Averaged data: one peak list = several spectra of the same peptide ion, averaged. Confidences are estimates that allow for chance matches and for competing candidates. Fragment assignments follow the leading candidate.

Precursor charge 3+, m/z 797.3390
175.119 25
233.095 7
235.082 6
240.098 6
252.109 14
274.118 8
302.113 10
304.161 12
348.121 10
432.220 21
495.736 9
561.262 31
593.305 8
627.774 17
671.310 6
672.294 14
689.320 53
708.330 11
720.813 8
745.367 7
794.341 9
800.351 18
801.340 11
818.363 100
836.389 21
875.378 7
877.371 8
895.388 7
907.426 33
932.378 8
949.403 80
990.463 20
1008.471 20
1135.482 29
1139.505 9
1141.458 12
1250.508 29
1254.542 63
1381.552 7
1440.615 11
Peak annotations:
y1	175.119
int(TM)	233.095
int(DW-28)	274.118
int(DW)	302.113
y2	304.161
int(TMD)	348.121
y3	432.220
y4	561.262
y5-18	671.310
y5-17	672.294
y5	689.320
y6-18	800.351
y6-17	801.340
y6	818.363
y7-17	932.378
y7	949.403
y8	1135.482
y9	1250.508
y10	1381.552
Likeliest peptide: [Carboxymethyl]-IGEVHDGAATMDWMEQEQER
Probability correct: 99%
Alternative assignments: none found
Mods: carboxymethylation on the N-terminus
Calculated monoisotopic mass: 2388.9951 Da
Cleavages seen: 10 of 19
Taxon: Escherichia coli
Residues whose order the peaks leave open: I1-T10

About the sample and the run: organism=Escherichia coli. Note that fragmentation was by HCD.